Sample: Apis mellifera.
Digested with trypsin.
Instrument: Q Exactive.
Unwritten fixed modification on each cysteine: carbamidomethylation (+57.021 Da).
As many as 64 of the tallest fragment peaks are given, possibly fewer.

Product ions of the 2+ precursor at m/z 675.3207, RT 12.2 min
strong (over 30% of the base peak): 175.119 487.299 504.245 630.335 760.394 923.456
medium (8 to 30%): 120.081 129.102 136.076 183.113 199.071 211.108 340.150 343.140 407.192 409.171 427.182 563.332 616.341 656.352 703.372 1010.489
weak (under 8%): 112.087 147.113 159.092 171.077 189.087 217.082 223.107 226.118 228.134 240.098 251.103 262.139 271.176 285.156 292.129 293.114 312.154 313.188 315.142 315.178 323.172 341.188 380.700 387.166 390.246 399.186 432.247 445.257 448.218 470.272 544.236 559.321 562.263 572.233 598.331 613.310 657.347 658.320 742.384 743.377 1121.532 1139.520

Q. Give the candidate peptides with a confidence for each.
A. (-17.03)-QVESYGSEPSKR
Match probability: 0.99
Competing matches: none in contention

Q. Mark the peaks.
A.
y1: 175.119
y3: 390.246
y4: 487.299
y5: 616.341
y6: 703.372
y7: 760.394
y7^2+: 380.700
y8: 923.456
y9: 1010.489
b2: 211.108
b3: 340.150
b4: 427.182
y4-17: 470.272
y5-18: 598.331
y7-18: 742.384
b4-18: 409.171
b5-18: 572.233
a2: 183.113
a3: 312.154
a4: 399.186
int ES-28: 189.087
int ES-18: 199.071
int ES: 217.082
int SY-28: 223.107
int SY: 251.103
int PSK: 313.188
R-17 immonium: 112.087
Y immonium: 136.076

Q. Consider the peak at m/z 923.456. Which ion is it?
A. m/z 923.456 is assigned as y8, that is, the last 8 residues (YGSEPSKR), charge 1+.

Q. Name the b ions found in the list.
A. b2, b3 and b4.